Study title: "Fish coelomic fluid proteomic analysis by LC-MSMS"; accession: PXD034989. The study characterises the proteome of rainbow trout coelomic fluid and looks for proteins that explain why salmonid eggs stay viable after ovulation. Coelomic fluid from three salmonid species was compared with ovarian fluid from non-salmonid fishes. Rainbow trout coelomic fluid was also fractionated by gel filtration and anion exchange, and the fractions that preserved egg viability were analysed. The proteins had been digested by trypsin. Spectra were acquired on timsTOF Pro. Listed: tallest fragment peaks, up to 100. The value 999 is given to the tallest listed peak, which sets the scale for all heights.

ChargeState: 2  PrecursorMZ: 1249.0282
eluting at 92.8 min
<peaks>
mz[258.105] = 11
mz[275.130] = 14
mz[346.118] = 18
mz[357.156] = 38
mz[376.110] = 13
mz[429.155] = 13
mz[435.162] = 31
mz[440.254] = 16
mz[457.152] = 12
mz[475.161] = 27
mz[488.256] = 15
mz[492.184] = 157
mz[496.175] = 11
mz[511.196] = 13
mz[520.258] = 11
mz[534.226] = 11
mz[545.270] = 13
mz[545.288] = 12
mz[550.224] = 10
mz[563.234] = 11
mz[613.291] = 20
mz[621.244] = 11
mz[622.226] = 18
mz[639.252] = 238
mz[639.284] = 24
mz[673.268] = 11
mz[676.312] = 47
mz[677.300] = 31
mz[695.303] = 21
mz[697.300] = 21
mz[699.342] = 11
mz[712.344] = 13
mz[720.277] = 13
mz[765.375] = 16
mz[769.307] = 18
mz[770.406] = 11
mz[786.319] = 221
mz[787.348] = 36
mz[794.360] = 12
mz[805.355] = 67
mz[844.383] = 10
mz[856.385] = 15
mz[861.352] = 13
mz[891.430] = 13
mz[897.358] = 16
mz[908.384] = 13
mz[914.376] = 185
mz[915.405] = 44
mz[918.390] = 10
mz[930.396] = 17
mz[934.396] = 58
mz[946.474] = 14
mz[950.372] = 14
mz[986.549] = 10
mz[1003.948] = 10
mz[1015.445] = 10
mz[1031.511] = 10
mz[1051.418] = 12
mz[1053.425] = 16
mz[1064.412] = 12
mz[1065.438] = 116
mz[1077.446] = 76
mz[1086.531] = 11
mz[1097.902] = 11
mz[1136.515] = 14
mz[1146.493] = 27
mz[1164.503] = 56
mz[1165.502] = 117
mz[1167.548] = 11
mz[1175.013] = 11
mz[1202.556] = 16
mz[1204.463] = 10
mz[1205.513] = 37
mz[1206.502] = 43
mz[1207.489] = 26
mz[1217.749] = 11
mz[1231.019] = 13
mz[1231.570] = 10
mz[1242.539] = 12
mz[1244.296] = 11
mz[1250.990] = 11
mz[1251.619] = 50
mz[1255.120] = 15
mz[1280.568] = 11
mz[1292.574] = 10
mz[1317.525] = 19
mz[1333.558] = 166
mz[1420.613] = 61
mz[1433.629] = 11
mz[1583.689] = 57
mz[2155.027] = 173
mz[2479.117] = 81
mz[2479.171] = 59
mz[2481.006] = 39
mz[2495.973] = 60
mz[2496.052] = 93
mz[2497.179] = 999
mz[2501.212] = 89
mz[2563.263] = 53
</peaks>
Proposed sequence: ITC(+57.02)LGMEEMVQQYQFFGC(+57.02)QQ
Confidence in the match: 99%
Next best: n/a
Theoretical neutral mass: 2496.0582 Da | Precursor mass error: -6.6 ppm | Intensity explained: 41% | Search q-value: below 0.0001 | From protein: Complement C3-like (LOC116064053, A0A8D0AA77) | Location: 1633-1652 | Precursor neutral mass: 2496.042 Da
Peak assignments: 275.130 -> y2, 435.162 -> y3, 492.184 -> y4, 639.252 -> y5, 786.319 -> y6, 914.376 -> y7, 1077.446 -> y8, 1205.513 -> y9, 1333.558 -> y10, 488.256 -> b4, 545.270 -> b5, 676.312 -> b6, 805.355 -> b7, 934.396 -> b8, 1065.438 -> b9, 1164.503 -> b10, 1292.574 -> b11, 1420.613 -> b12, 1583.689 -> b13, 258.105 -> y2-NH3, 475.161 -> y4-NH3, 622.226 -> y5-NH3, 897.358 -> y7-NH3, 357.156 -> b3-H2O, 787.348 -> b7-H2O, 1146.493 -> b10-H2O, 1136.515 -> a10, 346.118 -> int GC(+57.02)Q